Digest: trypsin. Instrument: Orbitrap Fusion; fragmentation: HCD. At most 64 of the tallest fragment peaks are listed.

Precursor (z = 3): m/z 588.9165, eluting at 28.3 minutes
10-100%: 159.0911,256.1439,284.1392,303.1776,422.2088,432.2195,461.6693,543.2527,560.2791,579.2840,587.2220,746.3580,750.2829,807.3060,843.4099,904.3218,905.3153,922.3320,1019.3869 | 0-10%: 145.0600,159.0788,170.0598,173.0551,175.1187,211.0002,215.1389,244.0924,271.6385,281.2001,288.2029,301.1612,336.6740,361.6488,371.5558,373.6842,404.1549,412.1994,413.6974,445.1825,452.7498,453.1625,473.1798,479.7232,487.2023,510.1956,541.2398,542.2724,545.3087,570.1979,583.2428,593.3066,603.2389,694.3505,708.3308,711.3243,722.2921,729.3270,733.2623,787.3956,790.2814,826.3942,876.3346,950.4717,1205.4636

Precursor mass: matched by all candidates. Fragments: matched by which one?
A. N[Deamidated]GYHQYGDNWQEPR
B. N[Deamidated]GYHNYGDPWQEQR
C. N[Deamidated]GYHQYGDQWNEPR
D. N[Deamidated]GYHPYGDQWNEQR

Answer: B
Series b and y, matched ions: 3 for A, 21 for B, 3 for C and 5 for D.

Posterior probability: 0.98
Matched peaks: a2 = 145.0600 | imm W = 159.0911 | b2 = 173.0551 | y1 = 175.1187 | int PW-CO = 256.1439 | y4-H2O(2+) = 271.6385 | int PW = 284.1392 | y2 = 303.1776 | y5(2+) = 373.6842 | b7(2+) = 404.1549 | int PWQ = 412.1994 | y6-NH3(2+) = 413.6974 | y6(2+) = 422.2088 | y3 = 432.2195 | a4 = 445.1825 | b8(2+) = 461.6693 | b4 = 473.1798 | y7(2+) = 479.7232 | b9(2+) = 510.1956 | int PWQE = 541.2398 | y4-H2O = 542.2724 | y4-NH3 = 543.2527 | y4 = 560.2791 | b5-NH3 = 570.1979 | parent-NH3(3+) = 583.2428 | b5 = 587.2220 | b10(2+) = 603.2389 | a6 = 722.2921 | y5-NH3 = 729.3270 | b6-NH3 = 733.2623 | y5 = 746.3580 | b6 = 750.2829 | b7-NH3 = 790.2814 | b7 = 807.3060 | y6 = 843.4099 | b8-H2O = 904.3218 | b8 = 922.3320 | b9 = 1019.3869 | b10 = 1205.4636